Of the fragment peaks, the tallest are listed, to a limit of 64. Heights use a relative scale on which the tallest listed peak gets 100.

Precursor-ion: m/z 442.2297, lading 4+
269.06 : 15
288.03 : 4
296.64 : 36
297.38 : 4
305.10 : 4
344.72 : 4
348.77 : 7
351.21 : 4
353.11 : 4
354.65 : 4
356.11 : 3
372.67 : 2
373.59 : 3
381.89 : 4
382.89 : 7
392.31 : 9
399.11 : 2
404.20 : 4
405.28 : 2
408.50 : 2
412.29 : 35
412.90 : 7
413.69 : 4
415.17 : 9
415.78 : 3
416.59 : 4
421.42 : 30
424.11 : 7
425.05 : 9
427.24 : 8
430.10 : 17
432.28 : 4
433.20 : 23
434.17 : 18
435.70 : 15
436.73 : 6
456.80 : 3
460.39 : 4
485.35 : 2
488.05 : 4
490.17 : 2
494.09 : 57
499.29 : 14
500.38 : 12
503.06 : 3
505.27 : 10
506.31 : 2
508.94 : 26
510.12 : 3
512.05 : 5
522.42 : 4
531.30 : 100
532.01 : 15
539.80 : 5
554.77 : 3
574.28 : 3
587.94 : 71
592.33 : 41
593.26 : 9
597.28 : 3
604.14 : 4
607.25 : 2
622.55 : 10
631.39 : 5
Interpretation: MHPSKPSAPAGISAESAK (high, 99%)
Mods: none; Elemental formula: C75H124N22O25S; Calculated monoisotopic mass: 1764.8829 Da; Precursor mass error: +3.9 ppm; Bond coverage: 5 of 17; Neutral mass: 1764.890 Da; Order not fixed by the main ion series: M1-H2, P3-G11, A14-E15, S16-K18
Peak annotations:
305.10: y3
505.27: y5
592.33: y6
296.64: y6(2+)
269.06: b2
531.30: b11(2+)
587.94: b12(2+)
392.31: b12(3+)
421.42: b13(3+)
622.55: b13-H2O(2+)
506.31: y5 M+1

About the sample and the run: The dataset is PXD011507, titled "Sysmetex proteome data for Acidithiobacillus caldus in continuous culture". Species: Acidithiobacillus caldus. The sample: strain: DSM 8584; genome: GCF_000175575.2; setting: axenic continuous culture, 38 °C; medium: Mackintosh basal salt medium with 5 mM potassium tetrathionate, pH 2.0. The protease used was trypsin. Recorded with CID fragmentation (instrument: LTQ Orbitrap Elite). MS2 resolution: low (0.5 m/z tolerance).